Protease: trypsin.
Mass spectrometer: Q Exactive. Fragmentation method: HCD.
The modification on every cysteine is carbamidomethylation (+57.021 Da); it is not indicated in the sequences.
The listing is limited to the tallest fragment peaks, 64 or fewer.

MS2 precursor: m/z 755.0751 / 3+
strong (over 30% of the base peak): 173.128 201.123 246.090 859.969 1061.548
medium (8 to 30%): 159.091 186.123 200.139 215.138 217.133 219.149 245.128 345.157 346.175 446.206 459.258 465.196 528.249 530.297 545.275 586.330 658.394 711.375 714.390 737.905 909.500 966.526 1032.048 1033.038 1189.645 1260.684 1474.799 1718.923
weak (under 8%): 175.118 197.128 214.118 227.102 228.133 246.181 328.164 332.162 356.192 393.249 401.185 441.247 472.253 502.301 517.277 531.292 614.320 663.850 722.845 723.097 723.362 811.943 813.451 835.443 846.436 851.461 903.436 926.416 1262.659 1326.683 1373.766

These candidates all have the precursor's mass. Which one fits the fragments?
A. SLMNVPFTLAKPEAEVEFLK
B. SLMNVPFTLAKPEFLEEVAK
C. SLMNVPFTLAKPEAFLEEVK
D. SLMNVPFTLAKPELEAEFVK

D, that is, SLMNVPFTLAKPELEAEFVK. The matched b and y ions number 16 for A, 16 for B, 17 for C and 19 for D.

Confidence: 0.99
Peak annotations: 173.128 (a2), 186.123 (int. NV-CO), 197.128 (y3²⁺), 200.139 (int. AK), 201.123 (b2), 214.118 (int. NV), 215.138 (int. TL), 217.133 (int. PF-CO), 227.102 (int. PE), 245.128 (int. PF), 246.090 (int. MN), 246.181 (y2), 328.164 (int. PFT-H2O), 332.162 (b3), 345.157 (int. MNV), 346.175 (int. PFT), 393.249 (y3), 446.206 (b4), 459.258 (int. PFTL), 517.277 (a5), 528.249 (b5-NH3), 530.297 (int. PFTLA), 545.275 (b5), 658.394 (int. PFTLAK), 737.905 (y13²⁺), 835.443 (y7), 851.461 (y15-NH3²⁺), 859.969 (y15²⁺), 909.500 (y16²⁺), 966.526 (y17²⁺), 1032.048 (y18²⁺), 1061.548 (y9), 1189.645 (y10), 1260.684 (y11), 1373.766 (y12), 1474.799 (y13), 1718.923 (y15)